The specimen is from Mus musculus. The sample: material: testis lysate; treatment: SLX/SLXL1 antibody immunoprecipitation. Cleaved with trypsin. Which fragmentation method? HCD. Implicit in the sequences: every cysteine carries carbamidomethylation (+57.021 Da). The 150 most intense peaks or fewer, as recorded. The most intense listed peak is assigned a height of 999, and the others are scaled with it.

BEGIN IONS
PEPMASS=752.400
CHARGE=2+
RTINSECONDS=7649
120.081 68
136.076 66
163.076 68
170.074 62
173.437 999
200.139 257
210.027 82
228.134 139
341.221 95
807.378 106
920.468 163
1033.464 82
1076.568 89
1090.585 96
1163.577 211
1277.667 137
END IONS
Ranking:
  NLLSGVLSDDLTEK (confidence 90%)
Calculated monoisotopic mass: 1502.7828 Da | Intensity explained: 39% | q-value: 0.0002 | Protein match: Gene model 57858 (Gm57858, E9PVZ3) | Residues whose order the peaks leave open: N1-L2, G5-V6, S8-K14
What each peak is: 200.139 is a2, 228.134 is b2, 341.221 is b3, 807.378 is y7, 920.468 is y8, 1076.568 is y10, 1163.577 is y11